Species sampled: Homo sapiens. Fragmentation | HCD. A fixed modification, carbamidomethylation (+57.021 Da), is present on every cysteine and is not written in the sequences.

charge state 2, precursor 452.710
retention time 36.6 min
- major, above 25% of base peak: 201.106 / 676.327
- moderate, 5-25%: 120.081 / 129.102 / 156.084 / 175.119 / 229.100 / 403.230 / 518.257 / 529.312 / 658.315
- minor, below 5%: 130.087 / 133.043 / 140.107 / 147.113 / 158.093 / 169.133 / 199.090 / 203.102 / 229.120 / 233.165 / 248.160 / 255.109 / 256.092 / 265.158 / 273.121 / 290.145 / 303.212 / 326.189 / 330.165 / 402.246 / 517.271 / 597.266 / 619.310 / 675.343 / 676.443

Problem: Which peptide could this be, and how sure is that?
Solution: MPGTDIN[Deamidated]R
P(correct): 0.90

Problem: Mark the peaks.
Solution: y1-NH3 at 158.09 | y1 at 175.12 | a2 at 201.11 | b2 at 229.10 | internal-DI at 229.12 | y2-NH3 at 273.12 | y2 at 290.15 | internal-TDI at 330.17 | y3 at 403.23 | y4 at 518.26 | b6-H2O at 597.27 | y5 at 619.31 | y6-H2O at 658.32 | y6 at 676.33

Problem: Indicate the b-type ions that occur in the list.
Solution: b2.